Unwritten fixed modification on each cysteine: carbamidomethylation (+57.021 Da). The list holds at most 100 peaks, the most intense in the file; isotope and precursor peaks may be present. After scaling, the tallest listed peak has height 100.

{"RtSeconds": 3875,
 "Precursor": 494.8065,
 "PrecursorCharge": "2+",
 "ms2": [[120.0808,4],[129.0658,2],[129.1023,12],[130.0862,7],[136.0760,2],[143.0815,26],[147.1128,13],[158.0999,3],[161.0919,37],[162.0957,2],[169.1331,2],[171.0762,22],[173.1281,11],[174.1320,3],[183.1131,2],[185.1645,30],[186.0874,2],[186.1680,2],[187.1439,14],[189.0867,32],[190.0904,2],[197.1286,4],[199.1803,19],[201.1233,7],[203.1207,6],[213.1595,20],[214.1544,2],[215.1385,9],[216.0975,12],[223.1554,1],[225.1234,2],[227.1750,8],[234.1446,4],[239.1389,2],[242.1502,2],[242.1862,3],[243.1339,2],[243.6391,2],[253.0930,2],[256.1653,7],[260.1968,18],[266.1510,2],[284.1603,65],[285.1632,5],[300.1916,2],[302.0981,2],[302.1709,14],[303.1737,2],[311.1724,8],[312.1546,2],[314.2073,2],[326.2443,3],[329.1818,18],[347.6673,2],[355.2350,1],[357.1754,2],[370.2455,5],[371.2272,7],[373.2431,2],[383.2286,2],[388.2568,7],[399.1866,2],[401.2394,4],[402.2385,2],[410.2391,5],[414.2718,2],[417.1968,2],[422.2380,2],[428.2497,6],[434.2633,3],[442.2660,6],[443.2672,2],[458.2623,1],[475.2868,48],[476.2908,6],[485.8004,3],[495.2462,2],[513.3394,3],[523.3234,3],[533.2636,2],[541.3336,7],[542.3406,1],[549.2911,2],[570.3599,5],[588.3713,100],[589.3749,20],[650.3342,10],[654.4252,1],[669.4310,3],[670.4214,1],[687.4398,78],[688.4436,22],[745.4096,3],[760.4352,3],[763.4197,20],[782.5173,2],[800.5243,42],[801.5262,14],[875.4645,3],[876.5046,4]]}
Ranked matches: {"STLVLSQLK": "almost certain, 99%"}
Modifications: none | Calculated monoisotopic mass: 987.5964 Da
Annotation: 147.1128 is y1, 260.1968 is y2, 388.2568 is y3, 475.2868 is y4, 588.3713 is y5, 687.4398 is y6, 800.5243 is y7, 189.0867 is b2, 302.1709 is b3, 401.2394 is b4, 129.1023 is y1-18, 130.0862 is y1-17, 242.1862 is y2-18, 370.2455 is y3-18, 371.2272 is y3-17, 458.2623 is y4-17, 570.3599 is y5-18, 669.4310 is y6-18, 782.5173 is y7-18, 171.0762 is b2-18, 284.1603 is b3-18, 383.2286 is b4-18, 161.0919 is a2, 373.2431 is a4, 485.8004 is prec-18^2, 173.1281 is internal LS-28, 183.1131 is internal LS-18, 185.1645 is internal LV-28, 187.1439 is internal TL-28, 197.1286 is internal TL-18, 201.1233 is internal LS, 213.1595 is internal LV, 214.1544 is internal QL-28, 215.1385 is internal TL, 216.0975 is internal SQ, 242.1502 is internal QL, 300.1916 is internal VLS, 311.1724 is internal LSQ-18, 314.2073 is internal TLV, 326.2443 is internal LVL, 329.1818 is internal LSQ, 428.2497 is internal VLSQ, 442.2660 is internal LSQL, 162.0957 is a2 isotope, 174.1320 is internal LS-28 isotope, 186.1680 is internal LV-28 isotope, 190.0904 is b2 isotope, 285.1632 is b3-18 isotope, 303.1737 is b3 isotope, 443.2672 is internal LSQL isotope, 476.2908 is y4 isotope, 589.3749 is y5 isotope, 688.4436 is y6 isotope, 801.5262 is y7 isotope

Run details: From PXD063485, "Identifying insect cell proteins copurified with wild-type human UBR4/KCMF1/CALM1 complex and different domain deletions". In terms of species, the sample is from Trichoplusia ni. Experimental condition: strain: High Five cells; material: purified recombinant human UBR4/KCMF1/CALM1 complex with copurified insect proteins; extract: HisTrap affinity and size-exclusion purification. Enzymatic digestion was performed using trypsin. Instrument: Orbitrap Exploris 480 (fragmentation by HCD).